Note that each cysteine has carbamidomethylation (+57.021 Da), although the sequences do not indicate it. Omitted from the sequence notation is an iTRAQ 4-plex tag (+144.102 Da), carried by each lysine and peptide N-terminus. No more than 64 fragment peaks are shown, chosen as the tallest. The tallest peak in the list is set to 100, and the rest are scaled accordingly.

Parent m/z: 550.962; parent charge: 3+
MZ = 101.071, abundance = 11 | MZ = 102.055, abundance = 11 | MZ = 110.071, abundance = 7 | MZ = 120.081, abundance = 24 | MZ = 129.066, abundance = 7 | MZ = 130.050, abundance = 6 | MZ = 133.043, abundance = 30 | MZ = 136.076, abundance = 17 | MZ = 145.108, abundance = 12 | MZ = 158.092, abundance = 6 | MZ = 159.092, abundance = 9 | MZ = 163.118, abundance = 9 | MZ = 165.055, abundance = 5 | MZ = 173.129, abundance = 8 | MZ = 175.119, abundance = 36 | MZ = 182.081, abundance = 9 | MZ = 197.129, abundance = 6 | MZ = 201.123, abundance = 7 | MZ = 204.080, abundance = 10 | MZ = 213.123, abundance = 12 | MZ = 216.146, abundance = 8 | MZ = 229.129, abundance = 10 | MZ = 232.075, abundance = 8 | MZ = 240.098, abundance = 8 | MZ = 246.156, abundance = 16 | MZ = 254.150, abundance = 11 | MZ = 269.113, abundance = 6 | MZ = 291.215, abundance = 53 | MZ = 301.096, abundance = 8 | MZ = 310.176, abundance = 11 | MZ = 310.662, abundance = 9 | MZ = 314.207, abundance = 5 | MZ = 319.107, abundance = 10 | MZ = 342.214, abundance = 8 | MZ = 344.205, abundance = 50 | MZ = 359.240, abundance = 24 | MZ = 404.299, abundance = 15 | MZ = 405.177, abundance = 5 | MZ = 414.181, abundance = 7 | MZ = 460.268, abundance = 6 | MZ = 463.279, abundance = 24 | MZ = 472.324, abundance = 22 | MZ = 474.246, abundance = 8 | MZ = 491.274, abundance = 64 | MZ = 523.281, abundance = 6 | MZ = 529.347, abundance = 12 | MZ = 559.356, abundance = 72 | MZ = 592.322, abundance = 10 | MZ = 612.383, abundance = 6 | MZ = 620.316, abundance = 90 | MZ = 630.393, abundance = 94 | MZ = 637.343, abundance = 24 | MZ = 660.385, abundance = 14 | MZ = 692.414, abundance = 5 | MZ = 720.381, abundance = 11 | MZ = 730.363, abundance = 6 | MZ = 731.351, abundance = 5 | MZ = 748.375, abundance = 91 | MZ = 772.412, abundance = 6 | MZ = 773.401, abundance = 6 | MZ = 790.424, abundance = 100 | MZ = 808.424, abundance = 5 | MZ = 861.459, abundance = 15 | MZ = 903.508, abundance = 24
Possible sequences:
  AQFEQLCASLLAR 99%
Modified residues: only the fixed ones | Calculated mass: 1649.8681 Da | Protein: Heat shock 70 kDa protein 4L (Hspa4l, P48722) | Organism: Mus musculus | Measured neutral mass: 1649.864 Da | Order not fixed by the main ion series: none
Fragment ions:
- 175.119: y1 +R
- 246.156: y2 +A
- 359.240: y3 +L
- 472.324: y4 +L
- 559.356: y5 +S
- 630.393: y6 +A
- 790.424: y7 +C
- 903.508: y8 +L
- 216.146: b1 +A
- 344.205: b2 +Q
- 491.274: b3 +F
- 620.316: b4 +E
- 748.375: b5 +Q
- 861.459: b6 +L
- 158.092: y1-17
- 229.129: y2-17
- 342.214: y3-17
- 612.383: y6-18
- 772.412: y7-18
- 773.401: y7-17
- 474.246: b3-17
- 730.363: b5-18
- 731.351: b5-17
- 463.279: a3
- 592.322: a4
- 720.381: a5
- 173.129: internal SL-28
- 201.123: internal SL
- 204.080: internal CA-28
- 232.075: internal CA
- 301.096: internal CAS-18
- 314.207: internal SLL
- 319.107: internal CAS
- 405.177: internal QFE
- 101.071: Imm-Q
- 102.055: Imm-E
- 120.081: Imm-F
- 133.043: Imm-C(cam)
- 145.108: whole tag

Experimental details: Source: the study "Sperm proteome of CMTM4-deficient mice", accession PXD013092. Material from Mus musculus was analysed. The sample: material: sperm; itraq mix: Cmtm4 knockout and wild type. The proteins had been digested by trypsin. For these measurements the instrument was Q Exactive.